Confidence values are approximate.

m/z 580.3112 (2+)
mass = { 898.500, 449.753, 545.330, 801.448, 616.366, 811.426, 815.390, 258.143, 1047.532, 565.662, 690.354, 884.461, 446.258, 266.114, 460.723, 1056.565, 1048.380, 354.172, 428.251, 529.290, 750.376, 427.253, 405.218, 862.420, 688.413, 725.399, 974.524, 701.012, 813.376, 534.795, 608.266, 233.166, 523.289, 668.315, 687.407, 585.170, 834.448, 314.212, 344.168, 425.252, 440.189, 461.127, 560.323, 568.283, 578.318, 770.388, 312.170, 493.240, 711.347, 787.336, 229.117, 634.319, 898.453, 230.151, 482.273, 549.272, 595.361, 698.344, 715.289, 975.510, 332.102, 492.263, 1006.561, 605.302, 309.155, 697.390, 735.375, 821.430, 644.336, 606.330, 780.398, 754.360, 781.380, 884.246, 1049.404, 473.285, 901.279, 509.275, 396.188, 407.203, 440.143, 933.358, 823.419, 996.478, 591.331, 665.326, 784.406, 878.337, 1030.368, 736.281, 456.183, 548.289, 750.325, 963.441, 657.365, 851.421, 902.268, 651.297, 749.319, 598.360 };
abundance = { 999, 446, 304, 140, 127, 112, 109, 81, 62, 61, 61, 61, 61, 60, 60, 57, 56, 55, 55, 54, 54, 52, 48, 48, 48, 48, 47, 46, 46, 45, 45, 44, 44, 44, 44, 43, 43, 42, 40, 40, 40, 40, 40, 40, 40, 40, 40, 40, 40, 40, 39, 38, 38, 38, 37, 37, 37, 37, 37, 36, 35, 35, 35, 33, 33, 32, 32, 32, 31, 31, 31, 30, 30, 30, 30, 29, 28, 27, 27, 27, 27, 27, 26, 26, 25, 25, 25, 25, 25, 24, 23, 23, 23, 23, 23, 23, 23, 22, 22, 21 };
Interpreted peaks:
y2-H2O	258.143
y4-H2O	428.251
y4	446.258
y9++	449.753
b4-NH3	456.183
y10++	523.289
y5	545.330
y6-H2O	598.360
y6	616.366
y7	687.407
y8	801.448
b9	884.461
y9	898.500
b10-NH3	996.478
Call: NFPNAAVGIEK [99%]
Modified residues: none; Formula: C52H82N14O16; Mass error: +3.9 ppm; Share of listed intensity explained: 42%; Cleavages seen: 8 of 10; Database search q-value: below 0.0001

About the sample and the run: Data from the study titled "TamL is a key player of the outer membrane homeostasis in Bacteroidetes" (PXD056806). Taxonomy: Flavobacterium johnsoniae. Recorded for this sample: medium: CYE medium. Digested with trypsin. Acquisition was done on timsTOF Pro.